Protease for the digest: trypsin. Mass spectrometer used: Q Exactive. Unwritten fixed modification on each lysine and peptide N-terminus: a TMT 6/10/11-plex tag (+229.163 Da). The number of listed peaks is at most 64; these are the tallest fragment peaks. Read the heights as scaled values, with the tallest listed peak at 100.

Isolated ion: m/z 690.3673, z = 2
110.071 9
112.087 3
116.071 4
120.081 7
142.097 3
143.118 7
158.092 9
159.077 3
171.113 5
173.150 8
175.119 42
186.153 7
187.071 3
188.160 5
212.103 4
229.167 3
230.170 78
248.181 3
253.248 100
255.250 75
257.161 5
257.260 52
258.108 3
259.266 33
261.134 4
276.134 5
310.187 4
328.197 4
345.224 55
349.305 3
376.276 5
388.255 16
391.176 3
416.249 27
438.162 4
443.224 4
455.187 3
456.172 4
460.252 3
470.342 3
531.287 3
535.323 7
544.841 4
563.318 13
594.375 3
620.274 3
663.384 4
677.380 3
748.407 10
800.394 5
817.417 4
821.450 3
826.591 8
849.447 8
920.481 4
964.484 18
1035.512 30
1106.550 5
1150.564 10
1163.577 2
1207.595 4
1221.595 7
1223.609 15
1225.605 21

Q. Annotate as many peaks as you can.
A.
112.087,R-NH3 immonium
120.081,F immonium
158.092,y1-NH3+
175.119,y1+
230.170,intact tag
257.161,y2-NH3+
258.108,internal-ADA
328.197,y3-NH3+
345.224,y3+
388.255,a1+
416.249,b1+
443.224,y4-NH3+
460.252,y4+
531.287,y5+
535.323,a2+
563.318,b2+
663.384,a3+
800.394,y8-NH3+
817.417,y8+
821.450,a5+
849.447,b5+
920.481,b6+
964.484,y9+
1035.512,b7+
1106.550,b8+

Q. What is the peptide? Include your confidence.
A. WFQGTADAVR, probability 0.99

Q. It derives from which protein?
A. Glucose-1-phosphate adenylyltransferase (KIW84_074250, A0A9D4VS94, Pisum sativum), residues 193 to 202; it is shared, with other genes numbering 9.

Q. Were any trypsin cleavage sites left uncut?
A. There are none.

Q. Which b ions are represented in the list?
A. b1, b2, b5, b6, b7 and b8.